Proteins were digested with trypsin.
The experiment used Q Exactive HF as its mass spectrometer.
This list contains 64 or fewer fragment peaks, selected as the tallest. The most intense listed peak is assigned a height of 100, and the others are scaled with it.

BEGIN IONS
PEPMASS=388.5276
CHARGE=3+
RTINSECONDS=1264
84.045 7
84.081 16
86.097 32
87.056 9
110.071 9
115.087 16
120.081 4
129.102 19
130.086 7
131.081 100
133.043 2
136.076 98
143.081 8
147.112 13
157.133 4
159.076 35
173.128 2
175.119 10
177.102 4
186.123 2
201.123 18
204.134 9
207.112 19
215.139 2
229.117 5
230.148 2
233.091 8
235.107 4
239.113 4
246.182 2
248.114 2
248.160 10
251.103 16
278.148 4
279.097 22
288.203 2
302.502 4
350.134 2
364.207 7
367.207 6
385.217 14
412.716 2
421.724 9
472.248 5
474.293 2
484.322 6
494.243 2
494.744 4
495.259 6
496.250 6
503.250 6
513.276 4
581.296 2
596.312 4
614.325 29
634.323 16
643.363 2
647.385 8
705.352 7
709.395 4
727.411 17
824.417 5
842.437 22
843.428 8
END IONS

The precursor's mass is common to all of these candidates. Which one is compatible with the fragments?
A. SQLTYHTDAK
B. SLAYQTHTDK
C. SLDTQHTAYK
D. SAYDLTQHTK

Candidate D. Matches among the b and y ions: 1 for A, 2 for B, 2 for C and 11 for D.

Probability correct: 0.99
Assignments: 84.05 [imm(Q-NH3)]; 84.08 [imm(K-NH3)]; 86.10 [imm(L/I)]; 110.07 [imm(H)]; 129.10 [y1-H2O]; 130.09 [y1-NH3]; 131.08 [a2]; 136.08 [imm(Y)]; 147.11 [y1]; 159.08 [b2]; 201.12 [int DL-CO]; 207.11 [int AY-CO]; 215.14 [int LT]; 229.12 [int DL]; 230.15 [y2-H2O]; 235.11 [int AY]; 239.11 [int HT]; 248.16 [y2]; 251.10 [int YD-CO]; 279.10 [int YD]; 350.13 [int AYD]; 364.21 [y6^2+]; 367.21 [y3-H2O]; 385.22 [y3]; 412.72 [y7-H2O^2+]; 421.72 [y7^2+]; 494.24 [y8-H2O^2+]; 494.74 [y8-NH3^2+]; 495.26 [y4-H2O]; 496.25 [y4-NH3]; 503.25 [y8^2+]; 513.28 [y4]; 596.31 [y5-H2O]; 614.33 [y5]; 709.40 [y6-H2O]; 727.41 [y6]; 824.42 [y7-H2O]; 842.44 [y7]